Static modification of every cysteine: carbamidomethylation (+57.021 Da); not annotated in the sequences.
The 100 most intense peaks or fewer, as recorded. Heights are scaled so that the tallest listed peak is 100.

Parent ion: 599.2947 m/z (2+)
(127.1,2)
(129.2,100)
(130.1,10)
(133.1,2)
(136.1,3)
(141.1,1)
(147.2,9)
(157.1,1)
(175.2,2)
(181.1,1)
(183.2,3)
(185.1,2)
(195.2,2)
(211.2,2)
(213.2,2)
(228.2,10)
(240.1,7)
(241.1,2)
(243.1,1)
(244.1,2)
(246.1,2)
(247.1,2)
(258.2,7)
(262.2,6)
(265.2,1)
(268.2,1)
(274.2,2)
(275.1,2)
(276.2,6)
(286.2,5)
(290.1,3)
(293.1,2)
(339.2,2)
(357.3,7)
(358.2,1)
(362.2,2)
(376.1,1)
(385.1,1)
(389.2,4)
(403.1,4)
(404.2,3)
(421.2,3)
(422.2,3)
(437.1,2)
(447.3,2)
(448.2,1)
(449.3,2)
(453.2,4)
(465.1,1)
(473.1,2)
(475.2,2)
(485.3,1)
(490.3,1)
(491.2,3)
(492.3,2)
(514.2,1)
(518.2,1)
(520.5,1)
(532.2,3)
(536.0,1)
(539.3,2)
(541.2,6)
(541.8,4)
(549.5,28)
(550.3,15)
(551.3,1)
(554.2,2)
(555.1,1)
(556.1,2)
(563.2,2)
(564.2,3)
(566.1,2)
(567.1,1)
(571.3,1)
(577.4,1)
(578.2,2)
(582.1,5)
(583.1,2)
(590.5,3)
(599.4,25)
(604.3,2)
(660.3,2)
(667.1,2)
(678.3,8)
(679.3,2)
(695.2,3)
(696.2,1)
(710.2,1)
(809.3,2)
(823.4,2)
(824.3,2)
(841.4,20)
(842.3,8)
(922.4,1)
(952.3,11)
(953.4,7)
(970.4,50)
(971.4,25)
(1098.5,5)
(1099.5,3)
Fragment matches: 147.2 [y1 +K]; 276.2 [y2 +E]; 389.2 [y3 +I]; 678.3 [y5 +EC]; 841.4 [y6 +Y]; 421.2 [y6 2+]; 970.4 [y7 +E]; 1098.5 [y8 +K]; 550.3 [y8 2+]; 228.2 [b2 +VK]; 357.3 [b3 +E]; 129.2 [y1-H2O]; 258.2 [y2-H2O]; 532.2 [y4-NH3]; 660.3 [y5-H2O]; 824.3 [y6-NH3]; 211.2 [b2-NH3]; 339.2 [b3-H2O]; 590.5 [precursor-H2O 2+]; 136.1 [Imm-Y]; 358.2 [b3 M+1]; 679.3 [y5 M+1]; 842.3 [y6 M+1]; 971.4 [y7 M+1]; 1099.5 [y8 M+1]
Leading candidate: VKEYECIEK (99%)
Chemical formula: C52H84N12O18S; Calculated mass: 1196.5747 Da; Share of listed intensity explained: 56%; Cleavages seen: 7 of 8; Order taken from the database: E5-C6

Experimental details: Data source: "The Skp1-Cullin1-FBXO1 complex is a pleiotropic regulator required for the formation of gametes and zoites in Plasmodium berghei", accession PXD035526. Organism(s): Plasmodium berghei anka. The sample: strain: ANKA; extract: anti-HA co-immunoprecipitation. MS2 resolution: low (0.5 m/z tolerance).